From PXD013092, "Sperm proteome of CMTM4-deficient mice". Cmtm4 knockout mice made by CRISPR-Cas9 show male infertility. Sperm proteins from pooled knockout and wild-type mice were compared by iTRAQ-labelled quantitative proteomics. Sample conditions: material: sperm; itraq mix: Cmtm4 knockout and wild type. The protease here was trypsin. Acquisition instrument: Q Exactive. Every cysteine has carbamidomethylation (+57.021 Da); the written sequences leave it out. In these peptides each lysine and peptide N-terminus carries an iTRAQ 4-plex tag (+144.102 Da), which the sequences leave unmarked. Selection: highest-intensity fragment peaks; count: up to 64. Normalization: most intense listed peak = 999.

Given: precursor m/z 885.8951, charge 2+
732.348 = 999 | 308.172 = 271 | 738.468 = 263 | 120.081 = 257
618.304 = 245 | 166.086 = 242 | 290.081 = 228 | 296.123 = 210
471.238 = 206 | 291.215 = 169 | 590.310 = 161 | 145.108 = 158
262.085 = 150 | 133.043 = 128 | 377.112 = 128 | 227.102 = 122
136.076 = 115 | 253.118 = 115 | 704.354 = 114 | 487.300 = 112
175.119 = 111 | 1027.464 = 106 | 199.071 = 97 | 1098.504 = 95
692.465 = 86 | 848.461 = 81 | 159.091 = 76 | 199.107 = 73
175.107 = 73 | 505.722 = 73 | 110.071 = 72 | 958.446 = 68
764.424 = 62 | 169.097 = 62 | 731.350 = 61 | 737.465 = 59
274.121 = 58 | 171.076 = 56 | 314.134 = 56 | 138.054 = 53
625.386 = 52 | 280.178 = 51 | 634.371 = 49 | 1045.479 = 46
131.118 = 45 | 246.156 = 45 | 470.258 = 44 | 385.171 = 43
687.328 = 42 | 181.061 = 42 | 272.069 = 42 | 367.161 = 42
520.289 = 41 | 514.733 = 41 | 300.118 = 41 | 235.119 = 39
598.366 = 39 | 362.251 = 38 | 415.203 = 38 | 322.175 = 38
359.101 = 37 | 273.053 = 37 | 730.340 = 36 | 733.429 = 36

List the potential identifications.
1) YYFNPESALCESF [very high]

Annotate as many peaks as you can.
  732.348 b_4
  308.172 b_1
  120.081 imm. F
  618.304 b_3
  166.086 y_1
  290.081 internal CE
  296.123 internal PES-18
  471.238 b_2
  590.310 a_3
  145.108 cleaved tag
  262.085 internal CE-28
  133.043 imm. C(cam)
  377.112 internal CES
  227.102 internal PE
  136.076 imm. Y
  253.118 y_2
  704.354 a_4
  1027.464 b_7-18
  1098.504 b_8-18
  199.107 internal PE-28
  958.446 b_6
  274.121 internal LC
  314.134 internal PES
  280.178 a_1
  1045.479 b_7
  385.171 internal PESA
  272.069 internal CE-18
  359.101 internal CES-18

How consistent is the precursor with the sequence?
The expected m/z is 885.8937, making the error +1.6 ppm.